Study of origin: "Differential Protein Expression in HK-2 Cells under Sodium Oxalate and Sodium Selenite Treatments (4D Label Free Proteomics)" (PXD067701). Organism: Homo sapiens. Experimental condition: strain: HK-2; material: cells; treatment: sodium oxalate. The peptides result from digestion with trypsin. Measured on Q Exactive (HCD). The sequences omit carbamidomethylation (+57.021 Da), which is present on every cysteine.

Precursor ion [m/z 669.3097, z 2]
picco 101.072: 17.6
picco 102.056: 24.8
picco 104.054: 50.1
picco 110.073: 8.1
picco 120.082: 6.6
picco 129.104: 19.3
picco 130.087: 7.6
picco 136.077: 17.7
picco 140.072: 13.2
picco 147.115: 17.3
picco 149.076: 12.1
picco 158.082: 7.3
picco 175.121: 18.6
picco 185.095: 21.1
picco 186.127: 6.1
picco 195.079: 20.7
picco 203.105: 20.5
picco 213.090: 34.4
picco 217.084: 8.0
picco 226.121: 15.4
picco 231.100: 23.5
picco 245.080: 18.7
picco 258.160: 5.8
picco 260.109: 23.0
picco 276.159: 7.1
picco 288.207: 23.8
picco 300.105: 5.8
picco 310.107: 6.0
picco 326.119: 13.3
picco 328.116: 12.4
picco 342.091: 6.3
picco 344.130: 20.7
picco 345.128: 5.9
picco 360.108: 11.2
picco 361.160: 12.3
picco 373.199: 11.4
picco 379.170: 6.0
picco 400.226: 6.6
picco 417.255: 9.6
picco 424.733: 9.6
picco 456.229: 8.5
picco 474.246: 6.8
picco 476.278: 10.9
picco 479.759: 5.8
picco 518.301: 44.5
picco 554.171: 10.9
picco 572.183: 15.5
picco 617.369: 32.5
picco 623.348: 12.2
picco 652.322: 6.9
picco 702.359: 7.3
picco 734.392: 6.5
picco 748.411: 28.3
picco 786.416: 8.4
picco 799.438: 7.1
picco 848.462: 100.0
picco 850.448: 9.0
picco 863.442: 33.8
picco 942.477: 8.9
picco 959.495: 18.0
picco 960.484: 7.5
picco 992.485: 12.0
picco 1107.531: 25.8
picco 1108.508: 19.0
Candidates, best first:
- ETDEDMVTEIR [firm, 99%]
PTMs: none | Monoisotopic mass: 1336.5817 Da | Precursor error: +17.3 ppm | Intensity explained: 37% | Backbone bonds with an ion: 9 of 10 | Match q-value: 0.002 | From protein: Splicing factor 3B subunit 3 (SF3B3, Q15393) | Precursor neutral mass: 1336.605 Da | Cleavage: one end was not made by the enzyme
Assignments:
- y1, 175.121
- y2, 288.207
- y3, 417.255
- y4, 518.301
- y5, 617.369
- y6, 748.411
- y7, 863.442
- y8, 992.485
- b2, 231.100
- y3-NH3, 400.226
- b2-H2O, 213.090
- b3-H2O, 328.116
- a1, 102.056
- a2, 203.105
- internal DED, 360.108
- imm(M), 104.054